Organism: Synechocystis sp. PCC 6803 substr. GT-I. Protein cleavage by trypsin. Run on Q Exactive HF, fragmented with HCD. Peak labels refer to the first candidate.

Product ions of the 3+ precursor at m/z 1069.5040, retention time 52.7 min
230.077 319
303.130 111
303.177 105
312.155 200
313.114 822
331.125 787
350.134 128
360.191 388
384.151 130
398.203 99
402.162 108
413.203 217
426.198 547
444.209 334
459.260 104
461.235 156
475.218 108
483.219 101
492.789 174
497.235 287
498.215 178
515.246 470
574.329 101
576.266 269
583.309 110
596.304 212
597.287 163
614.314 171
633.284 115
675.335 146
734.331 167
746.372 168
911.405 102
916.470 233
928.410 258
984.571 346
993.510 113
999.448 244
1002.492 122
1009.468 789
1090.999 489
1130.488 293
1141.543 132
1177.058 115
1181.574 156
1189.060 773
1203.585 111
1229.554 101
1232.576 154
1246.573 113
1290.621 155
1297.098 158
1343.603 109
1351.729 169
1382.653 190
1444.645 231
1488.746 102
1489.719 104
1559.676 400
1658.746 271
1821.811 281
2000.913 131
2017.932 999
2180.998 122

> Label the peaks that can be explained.
ion	m/z
y4	461.235
y5 +D	576.266
y6 +G	633.284
y7 +T	734.331
y9 +GH	928.410
y10 +A	999.448
y11 +M	1130.488
y12 +V	1229.554
y13 +N	1343.603
y14 +T	1444.645
y15 +D	1559.676
y16 +V	1658.746
y17 +Y	1821.811
y17^2	911.405
y19 +PV	2017.932
y19^2	1009.468
y20 +Y	2180.998
y20^2	1090.999
y22^2 +PV	1189.060
y23^2 +D	1246.573
y24^2 +T	1297.098
b2 +DN	230.077
b3 +T	331.125
b4 +I	444.209
b5 +A	515.246
b6 +V	614.314
y19-17	2000.913
b3-18	313.114
b4-18	426.198
b5-18	497.235
b5-17	498.215
b6-18	596.304
b6-17	597.287
a3	303.130
internal DPV	312.155
internal PVY	360.191
internal VTDP	413.203
internal VYPV	459.260
internal DPVY	475.218
internal PVYVDT	675.335

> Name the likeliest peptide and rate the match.
DNTIAVTDPVYPVYVDTNVMAGHTGDANEK
Assignment confidence: secure, 99%

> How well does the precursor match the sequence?
The mass error is +0.9 ppm, as the calculated m/z is 1069.5031.

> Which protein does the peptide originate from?
LL-diaminopimelate aminotransferase (dapL, Q55828), residues 122 to 151.